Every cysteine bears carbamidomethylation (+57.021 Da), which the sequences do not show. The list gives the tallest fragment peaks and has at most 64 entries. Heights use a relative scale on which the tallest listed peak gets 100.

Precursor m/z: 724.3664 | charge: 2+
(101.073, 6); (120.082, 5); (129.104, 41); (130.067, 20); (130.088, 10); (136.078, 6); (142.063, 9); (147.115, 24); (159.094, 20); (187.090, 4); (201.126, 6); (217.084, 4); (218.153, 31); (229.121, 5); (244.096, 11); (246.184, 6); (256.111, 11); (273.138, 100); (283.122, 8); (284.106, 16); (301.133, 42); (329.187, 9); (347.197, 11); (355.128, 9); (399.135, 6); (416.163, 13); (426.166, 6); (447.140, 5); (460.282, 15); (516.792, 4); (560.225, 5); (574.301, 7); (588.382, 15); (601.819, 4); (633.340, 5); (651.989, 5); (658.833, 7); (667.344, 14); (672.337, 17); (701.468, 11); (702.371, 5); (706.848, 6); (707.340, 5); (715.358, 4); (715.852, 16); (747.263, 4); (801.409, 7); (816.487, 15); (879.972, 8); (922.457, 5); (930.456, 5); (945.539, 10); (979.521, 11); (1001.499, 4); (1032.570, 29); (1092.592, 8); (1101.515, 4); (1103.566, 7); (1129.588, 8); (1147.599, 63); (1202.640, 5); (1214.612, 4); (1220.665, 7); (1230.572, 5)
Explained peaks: y1+ +K 147.12, y2+ +A 218.15, y3+ +E 347.20, y4+ +I 460.28, y5+ +K 588.38, y6+ +I 701.47, y7+ +D 816.49, y8+ +E 945.54, y9+ +S 1032.57, y9++ 516.79, y10+ +D 1147.60, y10++ 574.30, y11++ +W 667.34, b2+ +NW 301.13, b3+ +D 416.16, b6+ +SED 747.26, b10+ 1230.57, y1-H2O+ 129.10, y1-NH3+ 130.09, y2-NH3+ 201.13, y3-H2O+ 329.19, y10-H2O+ 1129.59, y11-NH3++ 658.83, b2-H2O+ 283.12, b2-NH3+ 284.11, b3-NH3+ 399.14, a2+ 273.14, precursor-H2O++ 715.36, precursor-NH3++ 715.85, internal SE 217.08, internal DI 229.12, internal DSED 447.14, imm W 159.09
Ranking:
  NWDSEDIKIEAK | 0.99
Theoretical neutral mass: 1446.6991 Da | Share of listed intensity explained: 72% | Cleavages seen: 11 of 11 | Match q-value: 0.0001 | Source protein: Daptomycin-sensing surface protein LiaX (liaX, A0AAW9JQL8) | Organism: Carnobacterium maltaromaticum | Neutral mass: 1446.718 Da | Order not fixed by the main ion series: none

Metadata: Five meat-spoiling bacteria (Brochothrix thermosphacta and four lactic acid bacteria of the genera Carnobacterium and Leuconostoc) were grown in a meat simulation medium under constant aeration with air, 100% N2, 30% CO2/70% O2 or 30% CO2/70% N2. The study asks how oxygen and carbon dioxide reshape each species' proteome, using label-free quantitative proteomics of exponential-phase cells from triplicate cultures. The sample: material: bacterial cells; medium: meat simulation medium; time: exponential growth phase. Enzyme: trypsin. The instrument was Q Exactive HF-X, and the fragmentation method was HCD.